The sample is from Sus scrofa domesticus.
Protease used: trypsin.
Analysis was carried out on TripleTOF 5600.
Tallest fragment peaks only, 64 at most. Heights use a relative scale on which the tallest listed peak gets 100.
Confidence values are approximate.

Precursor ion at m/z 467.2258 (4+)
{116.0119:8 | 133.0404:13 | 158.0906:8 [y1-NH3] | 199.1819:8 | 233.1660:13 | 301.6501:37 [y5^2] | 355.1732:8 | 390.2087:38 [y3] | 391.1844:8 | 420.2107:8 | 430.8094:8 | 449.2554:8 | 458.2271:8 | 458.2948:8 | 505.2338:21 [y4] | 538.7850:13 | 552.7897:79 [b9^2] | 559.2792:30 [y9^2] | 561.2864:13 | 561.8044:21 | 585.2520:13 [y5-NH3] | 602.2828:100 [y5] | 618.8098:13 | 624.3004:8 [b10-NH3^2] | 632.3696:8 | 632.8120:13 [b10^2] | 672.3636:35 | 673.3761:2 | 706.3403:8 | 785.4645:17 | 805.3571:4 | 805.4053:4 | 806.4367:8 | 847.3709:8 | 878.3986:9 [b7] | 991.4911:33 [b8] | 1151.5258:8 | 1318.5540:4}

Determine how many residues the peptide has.
The peptide has 15 residues.

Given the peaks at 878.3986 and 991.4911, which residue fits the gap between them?
Gap: 113.0925 | Match: leucine or isoleucine (L/I) | Residue mass: 113.0841

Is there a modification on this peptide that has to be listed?
Yes, modified as follows: carbamidomethylation on C10.

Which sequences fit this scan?
1. ADRDKYELLC(+57.02)PDNTR, 99%

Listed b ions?
b7, b8, b9 and b10.

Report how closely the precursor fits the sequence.
The expected m/z is 467.2257, making the error +0.2 ppm.